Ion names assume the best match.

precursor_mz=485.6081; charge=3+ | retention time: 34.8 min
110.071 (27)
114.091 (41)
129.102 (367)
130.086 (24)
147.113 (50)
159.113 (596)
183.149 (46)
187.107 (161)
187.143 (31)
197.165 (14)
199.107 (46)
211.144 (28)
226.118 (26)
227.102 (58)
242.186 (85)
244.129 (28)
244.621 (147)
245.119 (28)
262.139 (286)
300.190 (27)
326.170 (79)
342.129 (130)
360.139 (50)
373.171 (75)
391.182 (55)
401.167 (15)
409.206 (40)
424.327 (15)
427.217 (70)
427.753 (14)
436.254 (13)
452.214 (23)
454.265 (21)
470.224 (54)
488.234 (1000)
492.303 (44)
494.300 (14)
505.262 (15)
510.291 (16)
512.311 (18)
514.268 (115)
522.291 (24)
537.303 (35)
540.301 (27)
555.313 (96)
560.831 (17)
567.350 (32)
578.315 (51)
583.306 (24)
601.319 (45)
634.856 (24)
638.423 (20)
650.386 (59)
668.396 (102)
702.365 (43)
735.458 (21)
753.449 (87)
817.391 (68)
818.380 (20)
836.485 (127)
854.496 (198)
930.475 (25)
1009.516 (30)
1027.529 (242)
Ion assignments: {"y1-H2O": 129.102, "y1-NH3": 130.086, "y1": 147.113, "a2": 159.113, "PL-CO internal": 183.149, "b2": 187.107, "PE-CO internal": 199.107, "PL internal": 211.144, "PE internal": 227.102, "IK internal": 242.186, "y2-H2O": 244.129, "y4++": 244.621, "y4++ iso1": 245.119, "y2": 262.139, "b3": 300.190, "PLD internal": 326.170, "PED internal": 342.129, "y3-H2O": 373.171, "y3": 391.182, "PLDT internal": 427.217, "b8++": 427.753, "KPLD internal": 454.265, "y4-H2O": 470.224, "y4": 488.234, "y9-H2O++": 505.262, "y9++": 514.268, "PLDTI internal": 540.301, "y10++": 578.315, "y5-H2O": 583.306, "y5": 601.319, "y11++": 634.856, "b6": 638.423, "y6": 702.365, "b7": 753.449, "y7": 817.391, "b8-H2O": 836.485, "b8": 854.496, "y8": 930.475, "y9-H2O": 1009.516, "y9": 1027.529}
Likeliest peptide: SVIKPLDTIPEDK - near certain
Mods: none
Molecular formula: C65H111N15O22
Precursor mass error: -0.2 ppm
Explained intensity: 85%
Cleavages seen: 11 of 12
Protein: Cyclin-dependent kinase 14 (CDK14, O94921)
Measured neutral mass: 1453.802 Da
Order not fixed by the main ion series: S1-V2

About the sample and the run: Derived from Homo sapiens. The fragmentation method was HCD.